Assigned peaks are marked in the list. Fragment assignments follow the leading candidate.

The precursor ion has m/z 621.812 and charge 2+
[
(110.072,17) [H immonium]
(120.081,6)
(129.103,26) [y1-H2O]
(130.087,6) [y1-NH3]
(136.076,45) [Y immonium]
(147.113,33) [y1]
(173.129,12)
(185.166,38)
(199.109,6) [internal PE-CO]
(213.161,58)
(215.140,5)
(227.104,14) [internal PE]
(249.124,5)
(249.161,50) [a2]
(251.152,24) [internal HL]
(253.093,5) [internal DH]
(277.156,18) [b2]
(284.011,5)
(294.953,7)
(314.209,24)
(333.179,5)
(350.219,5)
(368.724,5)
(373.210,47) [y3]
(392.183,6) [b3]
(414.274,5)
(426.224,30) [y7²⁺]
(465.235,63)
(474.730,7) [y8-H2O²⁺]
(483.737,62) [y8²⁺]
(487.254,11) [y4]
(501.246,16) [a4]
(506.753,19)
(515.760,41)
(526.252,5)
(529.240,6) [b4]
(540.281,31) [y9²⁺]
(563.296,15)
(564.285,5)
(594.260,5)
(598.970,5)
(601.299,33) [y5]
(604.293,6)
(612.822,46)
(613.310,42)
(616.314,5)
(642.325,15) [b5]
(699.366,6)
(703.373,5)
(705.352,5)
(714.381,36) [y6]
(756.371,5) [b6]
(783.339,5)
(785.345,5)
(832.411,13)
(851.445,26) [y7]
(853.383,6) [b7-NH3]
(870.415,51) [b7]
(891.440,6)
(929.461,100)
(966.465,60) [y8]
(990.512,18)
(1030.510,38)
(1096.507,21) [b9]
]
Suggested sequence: YLDHLNNPEK
Probability correct: 0.99
Chemical formula: C55H83N15O18
Intensity explained: 53%
Cleavages seen: 8 of 9
From protein: WD repeat-containing protein 19 (WDR19, Q8NEZ3)
Taxon: Homo sapiens
Precursor neutral mass: 1241.609 Da

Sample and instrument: The sample was sourced from Homo sapiens. The technique used to fragment the peptides was HCD.